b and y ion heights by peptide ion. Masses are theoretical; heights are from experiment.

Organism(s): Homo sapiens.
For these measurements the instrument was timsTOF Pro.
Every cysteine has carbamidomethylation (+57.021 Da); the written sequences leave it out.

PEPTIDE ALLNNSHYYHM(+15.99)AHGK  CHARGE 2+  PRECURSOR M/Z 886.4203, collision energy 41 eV
298.213|549 b(3)
341.193|400 y(3)
412.230|210 y(4)
559.266|649 y(5)
613.330|320 b(6)
696.325|679 y(6)
750.389|999 b(7)
859.388|110 y(7)
913.453|669 b(8)
1022.451|280 y(8)
1076.516|450 b(9)
1159.510|210 y(9)
1213.575|430 b(10)
1246.542|490 y(10)

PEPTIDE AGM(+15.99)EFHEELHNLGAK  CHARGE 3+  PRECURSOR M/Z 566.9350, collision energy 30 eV
275.171|333 y(3)
276.101|354 b(3)
320.182|416 y(6)^2
376.724|302 y(7)^2
388.255|406 y(4)
405.144|411 b(4)
502.298|416 y(5)
552.212|359 b(5)
574.296|999 y(10)^2
599.253|489 b(10)^2
639.357|229 y(6)
647.831|156 y(11)^2
656.275|291 b(11)^2
689.271|380 b(6)
712.352|302 y(12)^2
712.817|328 b(12)^2
752.441|307 y(7)
785.870|323 y(13)^2
814.380|525 y(14)^2
818.314|203 b(7)
881.484|510 y(8)
947.356|229 b(8)
1010.527|120 y(9)
1147.585|120 y(10)

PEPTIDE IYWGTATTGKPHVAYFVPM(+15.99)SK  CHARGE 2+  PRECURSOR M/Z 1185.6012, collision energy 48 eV
478.233|999 y(4)
577.301|161 y(5)
724.370|660 y(6)
793.388|500 b(7)
887.433|193 y(7)
951.457|612 b(9)
1079.552|338 b(10)
1176.605|935 b(11)
1194.598|758 y(10)
1291.650|161 y(11)
1476.767|177 y(13)
1646.833|919 b(15)

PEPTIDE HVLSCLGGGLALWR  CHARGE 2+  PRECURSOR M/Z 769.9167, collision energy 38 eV
237.135|593 b(2)
350.219|318 b(3)
361.198|505 y(2)
545.319|724 y(4)
597.281|768 b(5)
710.365|373 b(6)
715.425|999 y(6)
767.387|263 b(7)
772.446|351 y(7)
829.468|604 y(8)
942.552|230 y(9)
994.514|384 b(10)
1065.551|252 b(11)
1189.615|428 y(11)

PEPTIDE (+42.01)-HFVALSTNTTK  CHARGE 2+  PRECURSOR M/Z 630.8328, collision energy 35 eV
248.160|425 y(2)
327.145|859 b(2)
349.208|502 y(3)
426.214|613 b(3)
463.251|343 y(4)
497.251|454 b(4)
564.299|338 y(5)
610.335|290 b(5)
651.331|275 y(6)
697.367|68 b(6)
764.415|521 y(7)
798.414|275 b(7)
835.452|999 y(8)
912.457|420 b(8)
934.520|565 y(9)
1013.505|232 b(9)
1081.589|381 y(10)

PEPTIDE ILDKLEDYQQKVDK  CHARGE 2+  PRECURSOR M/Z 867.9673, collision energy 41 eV
262.140|382 y(2)
361.208|808 y(3)
470.297|925 b(4)
489.303|162 y(4)
583.381|852 b(5)
617.362|793 y(5)
712.424|529 b(6)
745.420|749 y(6)
827.451|999 b(7)
908.484|852 y(7)
990.514|691 b(8)
1023.511|147 y(8)
1152.553|558 y(9)
1246.631|455 b(10)
1265.637|411 y(10)

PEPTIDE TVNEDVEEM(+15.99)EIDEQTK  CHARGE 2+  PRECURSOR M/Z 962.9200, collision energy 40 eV
315.166|594 b(3)
376.219|759 y(3)
444.209|607 b(4)
505.262|152 y(4)
559.236|480 b(5)
620.289|557 y(5)
658.304|999 b(6)
733.373|721 y(6)
787.347|316 b(7)
862.415|898 y(7)
916.389|417 b(8)
1009.451|582 y(8)
1138.493|696 y(9)
1192.467|291 b(10)
1267.536|506 y(10)
1305.552|784 b(11)
1366.604|126 y(11)
1481.631|126 y(12)

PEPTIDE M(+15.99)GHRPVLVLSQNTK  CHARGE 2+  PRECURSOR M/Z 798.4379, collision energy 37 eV
248.160|691 y(2)
362.203|999 y(3)
490.262|676 y(4)
498.224|309 b(4)
577.294|632 y(5)
595.277|573 b(5)
690.378|881 y(6)
694.345|206 b(6)
789.446|984 y(7)
807.429|691 b(7)
902.531|676 y(8)
906.498|867 b(8)
1019.582|881 b(9)
1098.652|661 y(10)
1234.672|573 b(11)
1348.715|705 b(12)

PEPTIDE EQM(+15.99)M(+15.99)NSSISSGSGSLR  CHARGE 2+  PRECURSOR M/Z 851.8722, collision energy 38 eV
258.108|378 b(2)
288.203|244 y(2)
375.235|263 y(3)
405.144|278 b(3)
432.257|378 y(4)
519.289|567 y(5)
552.179|293 b(4)
576.310|412 y(6)
663.342|581 y(7)
666.222|283 b(5)
750.374|999 y(8)
753.254|65 b(6)
840.286|298 b(7)
863.458|408 y(9)
950.490|298 y(10)
1037.522|50 y(11)
1040.402|129 b(9)
1127.434|174 b(10)
1151.565|50 y(12)
1271.488|144 b(12)
1298.600|249 y(13)

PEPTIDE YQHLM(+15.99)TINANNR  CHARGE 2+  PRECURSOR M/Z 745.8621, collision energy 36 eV
289.162|356 y(2)
292.129|406 b(2)
403.205|322 y(3)
429.188|999 b(3)
474.242|305 y(4)
542.272|728 b(4)
588.285|279 y(5)
689.308|330 b(5)
701.369|542 y(6)
790.355|229 b(6)
802.417|559 y(7)
903.439|432 b(7)
949.452|195 y(8)
1062.536|770 y(9)
1199.595|525 y(10)

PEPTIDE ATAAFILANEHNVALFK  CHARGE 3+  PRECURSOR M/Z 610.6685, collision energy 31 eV
294.181|171 y(2)
315.166|270 b(4)
407.265|100 y(3)
414.740|179 y(7)^2
478.302|320 y(4)
479.261|279 y(8)^2
536.283|266 y(9)^2
571.801|441 y(10)^2
575.319|246 b(6)
577.371|275 y(5)
628.343|999 y(11)^2
684.885|516 y(12)^2
691.414|400 y(6)
758.420|258 y(13)^2
759.440|333 b(8)
793.938|495 y(14)^2
828.473|46 y(7)
829.457|258 y(15)^2
957.515|92 y(8)
1071.558|233 y(9)
1139.584|87 b(11)
1142.595|121 y(10)
1255.679|171 y(11)
1368.763|129 y(12)